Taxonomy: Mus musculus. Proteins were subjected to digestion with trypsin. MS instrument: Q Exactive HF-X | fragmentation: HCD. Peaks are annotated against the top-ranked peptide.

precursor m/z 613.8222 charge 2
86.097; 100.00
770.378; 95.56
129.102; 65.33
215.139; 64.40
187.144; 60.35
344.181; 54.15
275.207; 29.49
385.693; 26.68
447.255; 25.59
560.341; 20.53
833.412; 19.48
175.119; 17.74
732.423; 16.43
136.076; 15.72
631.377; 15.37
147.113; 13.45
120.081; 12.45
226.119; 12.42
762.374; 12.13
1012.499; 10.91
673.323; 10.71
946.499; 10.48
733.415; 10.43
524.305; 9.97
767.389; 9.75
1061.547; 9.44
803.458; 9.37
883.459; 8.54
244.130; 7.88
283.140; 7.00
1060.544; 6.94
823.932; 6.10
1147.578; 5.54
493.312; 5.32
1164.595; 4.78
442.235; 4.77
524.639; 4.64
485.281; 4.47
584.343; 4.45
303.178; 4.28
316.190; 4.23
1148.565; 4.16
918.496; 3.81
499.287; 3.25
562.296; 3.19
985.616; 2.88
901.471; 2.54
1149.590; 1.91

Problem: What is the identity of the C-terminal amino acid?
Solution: R = arginine.

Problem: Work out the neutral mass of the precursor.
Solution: It is 1225.630 Da, since (m/z − 1.00728) × 2 gives that value.

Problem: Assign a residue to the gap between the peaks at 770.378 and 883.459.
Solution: For a gap of 113.081, the match is leucine or isoleucine (L/I), with residue mass 113.084.

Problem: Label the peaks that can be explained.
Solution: 175.12 (y1+), 303.18 (y3+), 673.32 (y7+), 770.38 (y8+), 385.69 (y8++), 883.46 (y9+), 442.24 (y9++), 1012.50 (y10+), 215.14 (b2+), 344.18 (b3+), 187.14 (a2+), 316.19 (a3+), 86.10 (imm L/I)

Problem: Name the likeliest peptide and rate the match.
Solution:
* TLELPGPSEAGR - 0.99

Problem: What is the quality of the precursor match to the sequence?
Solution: The calculated value is m/z 613.8224, and the resulting error is -0.3 ppm.

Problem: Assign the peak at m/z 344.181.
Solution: The peak at m/z 344.181 is the ion b3+, which here means the first 3 residues (TLE), charge 1+.